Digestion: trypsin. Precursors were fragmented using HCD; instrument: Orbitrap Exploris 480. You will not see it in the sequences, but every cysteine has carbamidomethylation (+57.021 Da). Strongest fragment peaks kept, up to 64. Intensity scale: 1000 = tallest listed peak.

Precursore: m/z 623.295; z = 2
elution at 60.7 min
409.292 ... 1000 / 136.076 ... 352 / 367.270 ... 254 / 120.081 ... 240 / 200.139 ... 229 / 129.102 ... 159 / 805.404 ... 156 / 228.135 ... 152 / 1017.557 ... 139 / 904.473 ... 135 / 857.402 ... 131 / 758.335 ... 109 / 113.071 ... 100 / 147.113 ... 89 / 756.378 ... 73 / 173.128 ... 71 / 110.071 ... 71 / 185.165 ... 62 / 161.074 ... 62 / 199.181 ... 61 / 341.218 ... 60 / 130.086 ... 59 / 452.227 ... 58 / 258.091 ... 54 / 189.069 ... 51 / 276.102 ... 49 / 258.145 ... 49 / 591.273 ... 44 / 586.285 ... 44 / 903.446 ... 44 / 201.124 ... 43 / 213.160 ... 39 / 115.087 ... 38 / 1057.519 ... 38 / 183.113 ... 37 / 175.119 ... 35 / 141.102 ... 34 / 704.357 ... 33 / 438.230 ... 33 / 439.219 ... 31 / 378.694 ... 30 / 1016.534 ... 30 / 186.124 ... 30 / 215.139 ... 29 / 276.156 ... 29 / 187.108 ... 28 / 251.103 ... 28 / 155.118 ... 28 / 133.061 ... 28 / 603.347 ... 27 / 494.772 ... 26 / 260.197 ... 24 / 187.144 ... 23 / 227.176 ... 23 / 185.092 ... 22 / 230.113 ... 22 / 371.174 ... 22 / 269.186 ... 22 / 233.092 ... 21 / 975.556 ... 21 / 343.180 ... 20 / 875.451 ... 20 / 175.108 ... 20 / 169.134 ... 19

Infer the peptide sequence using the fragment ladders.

The precursor appears at m/z 623.295 with charge 2+; its neutral mass is 1244.575 Da.

The y ions, taken from the C-terminus, build up from water plus a proton (19.018):
y1 147.113: +128.095 = K
y2 276.156: +129.043 = E
y3 439.219: +163.063 = Y
y4 586.285: +147.066 = F
y6 758.335: +172.050 = a gap that could be D + G
y7 857.402: +99.067 = V
y9 1057.519: +200.117 = a gap that could be L/I + S, or T + V
Between the last y ion and the whole peptide (MH+): 188.06 = a gap that could be G + M, or S + T

b series, reading in from the N-terminus, initial value a proton (1.007):
b2 189.069: +188.062 = a gap that could be G + M, or S + T
b3 276.102: +87.033 = S

Across the two ladders, b 276.102 to the complement of y 857.402: 113.09 = L/I

These singly charged ions give only part of the sequence: [188.062 Da]SLV[172.050 Da]FYEK. Read L as L or I.

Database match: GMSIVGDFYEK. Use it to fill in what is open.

188.062 = GM (calculated 188.062)
172.050 = GD (calculated 172.048)
The whole peptide comes to 1244.575 Da, against 1244.575 measured.

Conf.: 0.99
Ions assigned:
imm Y	136.076
imm F	120.081
y1-H2O	129.102
y7	857.402
y6	758.335
y1	147.113
a2	161.074
y1-NH3	130.086
b3-H2O	258.091
b2	189.069
b3	276.102
y2-H2O	258.145
y4	586.285
y9	1057.519
y3	439.219
y2	276.156
b4-H2O	371.174